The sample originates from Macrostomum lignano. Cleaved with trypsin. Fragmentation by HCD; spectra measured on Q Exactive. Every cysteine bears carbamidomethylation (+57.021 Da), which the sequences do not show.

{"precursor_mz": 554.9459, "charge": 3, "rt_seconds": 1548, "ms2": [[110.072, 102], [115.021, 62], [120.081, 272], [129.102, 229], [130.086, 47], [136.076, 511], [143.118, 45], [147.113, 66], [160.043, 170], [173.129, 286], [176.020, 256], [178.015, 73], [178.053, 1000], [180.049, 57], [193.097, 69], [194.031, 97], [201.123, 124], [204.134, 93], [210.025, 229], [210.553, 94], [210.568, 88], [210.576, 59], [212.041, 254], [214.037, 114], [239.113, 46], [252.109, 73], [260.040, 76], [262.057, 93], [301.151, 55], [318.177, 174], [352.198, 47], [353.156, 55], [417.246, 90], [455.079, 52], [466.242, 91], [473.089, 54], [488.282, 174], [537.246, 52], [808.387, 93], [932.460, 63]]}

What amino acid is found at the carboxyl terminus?
K, that is, lysine.

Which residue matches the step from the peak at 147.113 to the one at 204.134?
Peak-to-peak difference 57.021; matches glycine (G), residue mass 57.021.

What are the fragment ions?
147.113 [y1 +K]; 204.134 [y2 +G]; 318.177 [y3 +N]; 417.246 [y4 +V]; 488.282 [y5 +A]; 352.198 [b3 +ITH]; 466.242 [b4 +N]; 129.102 [y1-H2O]; 130.086 [y1-NH3]; 301.151 [y3-NH3]; 353.156 [int THN]; 110.072 [imm(H)]; 120.081 [imm(F)]; 136.076 [imm(Y)]

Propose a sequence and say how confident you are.
  ITHNPTYNSFAVNGK, 99%

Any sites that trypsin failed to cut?
No site was missed.

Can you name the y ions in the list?
y1, y2, y3, y4 and y5.

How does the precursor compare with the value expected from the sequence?
Theoretical m/z = 554.9460, thus error = -0.2 ppm.